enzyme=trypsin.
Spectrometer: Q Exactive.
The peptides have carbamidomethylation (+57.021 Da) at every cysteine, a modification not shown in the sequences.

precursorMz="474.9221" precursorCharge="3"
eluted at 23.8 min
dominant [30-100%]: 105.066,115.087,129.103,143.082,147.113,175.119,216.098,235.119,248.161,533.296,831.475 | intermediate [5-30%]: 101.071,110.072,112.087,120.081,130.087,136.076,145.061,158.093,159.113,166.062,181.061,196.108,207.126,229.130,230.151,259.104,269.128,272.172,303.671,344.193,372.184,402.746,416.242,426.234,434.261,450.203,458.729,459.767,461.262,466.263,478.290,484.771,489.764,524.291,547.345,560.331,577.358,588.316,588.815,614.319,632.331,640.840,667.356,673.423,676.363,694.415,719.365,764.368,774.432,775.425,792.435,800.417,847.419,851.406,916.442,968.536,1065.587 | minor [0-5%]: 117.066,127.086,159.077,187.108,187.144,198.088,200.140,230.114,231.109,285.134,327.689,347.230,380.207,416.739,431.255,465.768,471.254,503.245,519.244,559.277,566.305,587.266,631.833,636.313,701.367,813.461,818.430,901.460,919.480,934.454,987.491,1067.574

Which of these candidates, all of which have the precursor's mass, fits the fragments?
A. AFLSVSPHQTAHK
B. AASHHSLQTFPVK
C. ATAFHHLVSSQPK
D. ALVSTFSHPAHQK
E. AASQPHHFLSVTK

E - AASQPHHFLSVTK. Count of matched b and y ions: 3 for A, 5 for B, 2 for C, 2 for D and 16 for E.

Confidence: 0.99
Annotated peaks: 101.071 -> Imm-Q, 110.072 -> Imm-H, 115.087 -> a2, 120.081 -> Imm-F, 129.103 -> y1-H2O, 130.087 -> y1-NH3, 143.082 -> b2, 147.113 -> y1, 159.077 -> int AS, 159.113 -> int SV-CO, 187.108 -> int SV, 198.088 -> int SQ-H2O, 207.126 -> int PH-CO, 216.098 -> int SQ, 230.114 -> b3, 230.151 -> y2-H2O, 235.119 -> int PH, 248.161 -> y2, 285.134 -> int HF, 347.230 -> y3, 416.242 -> y7^2+, 434.261 -> y4, 484.771 -> y8^2+, 519.244 -> int PHHF, 524.291 -> y9-H2O^2+, 533.296 -> y9^2+, 547.345 -> y5, 588.316 -> y10-H2O^2+, 588.815 -> y10-NH3^2+, 631.833 -> y11-H2O^2+, 632.331 -> y11-NH3^2+, 640.840 -> y11^2+, 667.356 -> y12-H2O^2+, 676.363 -> y12^2+, 694.415 -> y6, 719.365 -> int PHHFLS, 813.461 -> y7-H2O, 831.475 -> y7, 968.536 -> y8, 1065.587 -> y9